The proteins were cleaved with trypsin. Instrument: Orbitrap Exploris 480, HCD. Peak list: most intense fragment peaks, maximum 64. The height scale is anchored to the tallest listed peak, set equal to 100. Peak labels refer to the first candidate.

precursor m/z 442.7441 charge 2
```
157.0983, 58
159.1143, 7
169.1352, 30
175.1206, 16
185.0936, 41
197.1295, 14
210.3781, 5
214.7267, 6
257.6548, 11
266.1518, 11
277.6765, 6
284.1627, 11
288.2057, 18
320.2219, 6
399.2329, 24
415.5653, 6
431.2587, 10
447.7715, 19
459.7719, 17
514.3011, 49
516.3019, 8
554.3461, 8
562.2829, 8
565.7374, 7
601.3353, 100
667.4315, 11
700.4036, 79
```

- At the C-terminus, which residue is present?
  Arginine, written R.

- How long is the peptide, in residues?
  8 residues long.

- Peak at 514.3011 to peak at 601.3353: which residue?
  The spacing comes out at 87.0342. That corresponds to serine (S), residue mass 87.0320.

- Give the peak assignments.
  157.0983: a2; 169.1352: internal PV-CO; 175.1206: y1; 185.0936: b2; 197.1295: internal PV; 257.6548: y4++; 266.1518: b3-H2O; 284.1627: b3; 288.2057: y2; 399.2329: y7++; 514.3011: y4; 601.3353: y5; 700.4036: y6

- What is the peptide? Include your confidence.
  SPVSPELR
Confidence in the match: firm
Also possible: -

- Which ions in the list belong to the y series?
  y1, y2, y4, y5, y6 and y7.

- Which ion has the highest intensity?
  Ion y5 is the peak at m/z 601.3353: the last 5 residues (SPELR), charge 1+.

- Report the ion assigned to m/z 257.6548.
  What appears at m/z 257.6548 is y4++, namely the last 4 residues (PELR), charge 2+.

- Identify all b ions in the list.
  b2 and b3.